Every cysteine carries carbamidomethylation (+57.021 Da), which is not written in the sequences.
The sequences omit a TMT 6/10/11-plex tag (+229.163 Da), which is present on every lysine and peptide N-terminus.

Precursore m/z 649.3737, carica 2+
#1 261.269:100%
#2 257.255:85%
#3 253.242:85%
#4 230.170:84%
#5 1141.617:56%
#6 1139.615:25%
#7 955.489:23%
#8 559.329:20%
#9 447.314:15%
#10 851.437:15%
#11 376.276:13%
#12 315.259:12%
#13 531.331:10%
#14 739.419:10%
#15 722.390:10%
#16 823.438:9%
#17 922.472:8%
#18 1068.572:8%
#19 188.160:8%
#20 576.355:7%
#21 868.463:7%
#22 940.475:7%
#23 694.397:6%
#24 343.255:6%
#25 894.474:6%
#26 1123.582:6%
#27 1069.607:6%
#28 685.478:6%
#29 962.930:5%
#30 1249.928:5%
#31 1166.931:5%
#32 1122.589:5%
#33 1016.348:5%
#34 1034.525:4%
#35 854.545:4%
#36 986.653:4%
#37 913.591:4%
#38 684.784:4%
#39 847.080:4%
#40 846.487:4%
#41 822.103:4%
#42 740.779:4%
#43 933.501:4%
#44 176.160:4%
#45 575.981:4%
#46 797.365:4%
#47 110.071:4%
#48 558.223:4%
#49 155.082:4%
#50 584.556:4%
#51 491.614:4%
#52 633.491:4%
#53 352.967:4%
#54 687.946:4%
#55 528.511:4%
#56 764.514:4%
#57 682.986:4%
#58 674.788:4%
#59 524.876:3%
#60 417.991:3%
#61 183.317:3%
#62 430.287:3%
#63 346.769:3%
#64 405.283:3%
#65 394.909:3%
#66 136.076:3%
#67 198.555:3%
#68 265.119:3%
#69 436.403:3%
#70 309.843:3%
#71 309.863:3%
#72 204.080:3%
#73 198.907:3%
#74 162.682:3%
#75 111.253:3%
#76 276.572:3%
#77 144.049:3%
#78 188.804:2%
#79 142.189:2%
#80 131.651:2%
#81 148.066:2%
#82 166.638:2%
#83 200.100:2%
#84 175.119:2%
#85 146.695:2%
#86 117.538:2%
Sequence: LSEYEAK
ID confidence: high, 95%
PTMs: only the fixed ones | Formula: C53[13C]8H98N10[15N]2O18 | Bond coverage: 6 of 6 | Measured neutral mass: 1296.733 Da
Peak annotations:
376.276  y1+
447.314  y2+
576.355  y3+
739.419  y4+
868.463  y5+
955.489  y6+
343.255  b1+
430.287  b2+
559.329  b3+
722.390  b4+
851.437  b5+
922.472  b6+
315.259  a1+
531.331  a3+
694.397  a4+
823.438  a5+
894.474  a6+
136.076  imm(Y)
230.170  cleaved tag

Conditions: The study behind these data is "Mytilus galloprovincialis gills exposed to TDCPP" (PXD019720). Species sampled: Mytilus galloprovincialis. Recorded for this sample: run type: fraction series; material: gills; mixed conditions: control, solvent control (acetone) and TDCPP 10 µg/L at 7 and 28 days; extract: high pH reversed-phase peptide fraction; fraction: fraction 3. Enzymatic digestion was performed using trypsin. Spectra were acquired on LTQ Orbitrap Elite.